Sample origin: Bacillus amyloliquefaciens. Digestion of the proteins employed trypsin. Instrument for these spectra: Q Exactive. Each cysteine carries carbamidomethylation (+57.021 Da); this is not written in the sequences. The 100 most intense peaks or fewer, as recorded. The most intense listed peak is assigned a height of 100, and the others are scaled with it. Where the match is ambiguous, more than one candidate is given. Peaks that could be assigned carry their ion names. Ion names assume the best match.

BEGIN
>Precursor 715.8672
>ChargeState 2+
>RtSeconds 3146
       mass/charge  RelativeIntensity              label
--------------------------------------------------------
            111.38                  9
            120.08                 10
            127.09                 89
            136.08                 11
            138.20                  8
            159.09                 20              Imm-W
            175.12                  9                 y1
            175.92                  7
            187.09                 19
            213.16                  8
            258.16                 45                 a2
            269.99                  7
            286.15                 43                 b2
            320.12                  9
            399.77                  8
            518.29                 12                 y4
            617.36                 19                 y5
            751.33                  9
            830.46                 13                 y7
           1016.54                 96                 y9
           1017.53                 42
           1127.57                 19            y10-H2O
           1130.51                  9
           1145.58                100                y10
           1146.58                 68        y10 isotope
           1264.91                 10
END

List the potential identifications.
#1 VWEGENVVEITR | 99%

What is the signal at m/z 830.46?
m/z 830.46 is y7: the last 7 residues (NVVEITR), charge 1+.

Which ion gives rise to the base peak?
m/z 1145.58 is assigned as y10, that is, the last 10 residues (EGENVVEITR), charge 1+.

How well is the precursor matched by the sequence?
The expected m/z is 715.8673, making the error -0.2 ppm.